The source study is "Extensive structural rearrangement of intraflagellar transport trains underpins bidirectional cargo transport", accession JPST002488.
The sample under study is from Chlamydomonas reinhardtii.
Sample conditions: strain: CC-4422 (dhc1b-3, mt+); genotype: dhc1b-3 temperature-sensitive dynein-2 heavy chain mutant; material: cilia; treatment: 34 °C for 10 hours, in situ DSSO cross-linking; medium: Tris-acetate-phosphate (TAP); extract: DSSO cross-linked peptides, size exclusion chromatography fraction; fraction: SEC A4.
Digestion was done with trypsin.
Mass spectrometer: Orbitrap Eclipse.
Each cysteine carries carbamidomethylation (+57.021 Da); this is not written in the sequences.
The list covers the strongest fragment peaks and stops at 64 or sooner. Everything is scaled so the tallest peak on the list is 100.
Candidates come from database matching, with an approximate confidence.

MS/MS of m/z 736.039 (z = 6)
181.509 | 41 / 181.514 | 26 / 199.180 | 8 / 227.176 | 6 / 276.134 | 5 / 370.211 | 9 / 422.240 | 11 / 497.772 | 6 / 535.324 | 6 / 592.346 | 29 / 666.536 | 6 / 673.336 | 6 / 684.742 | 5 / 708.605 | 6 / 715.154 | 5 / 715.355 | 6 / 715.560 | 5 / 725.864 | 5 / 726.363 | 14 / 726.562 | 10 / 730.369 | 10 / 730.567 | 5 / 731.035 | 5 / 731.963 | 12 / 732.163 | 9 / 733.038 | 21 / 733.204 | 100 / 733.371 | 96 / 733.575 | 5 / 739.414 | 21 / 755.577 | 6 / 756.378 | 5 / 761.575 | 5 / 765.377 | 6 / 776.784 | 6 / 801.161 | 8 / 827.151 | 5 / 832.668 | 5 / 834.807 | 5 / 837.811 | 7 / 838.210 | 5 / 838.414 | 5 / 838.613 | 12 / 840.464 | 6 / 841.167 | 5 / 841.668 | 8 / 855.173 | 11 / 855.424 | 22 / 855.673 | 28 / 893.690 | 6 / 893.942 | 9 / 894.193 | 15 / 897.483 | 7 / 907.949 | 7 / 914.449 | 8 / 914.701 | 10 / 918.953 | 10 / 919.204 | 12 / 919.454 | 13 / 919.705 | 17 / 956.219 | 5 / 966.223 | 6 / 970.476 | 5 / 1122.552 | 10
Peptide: ILANHSDNSAVKPGDNIWTKVDKLMTHDVCGPGTFGIFQK, probability 60%; or something unlisted, probability 40%
Precursor neutral mass: 4410.190 Da
What each peak is: 733.20: parent-NH3^6, 733.37: parent-NH3^6 isotope, 592.35: y5, 739.41: y6, 733.04: parent-H2O^6, 422.24: y3, 1122.55: b11, 370.21: y6++, 199.18: a2, 897.48: y8, 840.46: y7, 227.18: b2, 535.32: y4, 497.77: y9++, 276.13: int(FQ)